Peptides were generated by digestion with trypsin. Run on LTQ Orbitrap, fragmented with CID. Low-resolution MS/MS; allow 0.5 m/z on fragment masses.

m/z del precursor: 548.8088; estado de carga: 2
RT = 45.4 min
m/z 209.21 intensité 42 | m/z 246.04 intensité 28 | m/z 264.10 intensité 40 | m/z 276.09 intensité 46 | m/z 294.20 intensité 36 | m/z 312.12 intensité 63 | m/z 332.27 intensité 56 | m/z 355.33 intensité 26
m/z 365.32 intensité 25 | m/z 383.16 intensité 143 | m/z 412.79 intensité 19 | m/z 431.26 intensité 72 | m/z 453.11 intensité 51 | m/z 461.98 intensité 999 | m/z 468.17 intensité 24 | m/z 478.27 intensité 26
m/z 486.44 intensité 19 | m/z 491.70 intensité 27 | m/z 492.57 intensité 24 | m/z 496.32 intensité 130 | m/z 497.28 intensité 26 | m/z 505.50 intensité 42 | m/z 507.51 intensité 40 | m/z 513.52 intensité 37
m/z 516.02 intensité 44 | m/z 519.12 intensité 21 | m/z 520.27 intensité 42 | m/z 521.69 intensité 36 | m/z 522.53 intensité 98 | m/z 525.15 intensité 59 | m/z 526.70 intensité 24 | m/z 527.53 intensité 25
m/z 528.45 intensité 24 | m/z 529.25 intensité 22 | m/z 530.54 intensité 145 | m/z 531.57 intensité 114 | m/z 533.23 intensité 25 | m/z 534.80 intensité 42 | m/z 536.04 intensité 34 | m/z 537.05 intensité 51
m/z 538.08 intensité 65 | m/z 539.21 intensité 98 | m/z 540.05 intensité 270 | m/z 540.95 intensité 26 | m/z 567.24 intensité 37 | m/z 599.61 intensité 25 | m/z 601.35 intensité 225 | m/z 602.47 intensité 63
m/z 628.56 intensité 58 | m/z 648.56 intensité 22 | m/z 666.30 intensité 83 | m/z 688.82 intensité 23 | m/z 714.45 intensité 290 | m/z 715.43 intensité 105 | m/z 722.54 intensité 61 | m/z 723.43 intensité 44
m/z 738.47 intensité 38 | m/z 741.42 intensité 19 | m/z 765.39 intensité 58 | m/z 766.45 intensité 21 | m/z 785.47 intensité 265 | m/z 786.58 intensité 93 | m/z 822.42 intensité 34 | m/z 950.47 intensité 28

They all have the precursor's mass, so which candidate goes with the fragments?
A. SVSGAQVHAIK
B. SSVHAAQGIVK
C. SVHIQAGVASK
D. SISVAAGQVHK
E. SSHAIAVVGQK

It's E: SSHAIAVVGQK.

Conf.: 99%
Peak labels: 332.27: y3, 431.26: y4, 601.35: y6, 714.45: y7, 785.47: y8, 461.98: y9²⁺, 312.12: b3, 383.16: b4, 496.32: b5, 567.24: b6, 666.30: b7, 765.39: b8, 822.42: b9, 950.47: b10, 294.20: b3-H2O, 478.27: b5-H2O, 540.05: precursor-H2O²⁺, 497.28: b5 iso1, 602.47: y6 iso1, 715.43: y7 iso1, 766.45: b8 iso1, 786.58: y8 iso1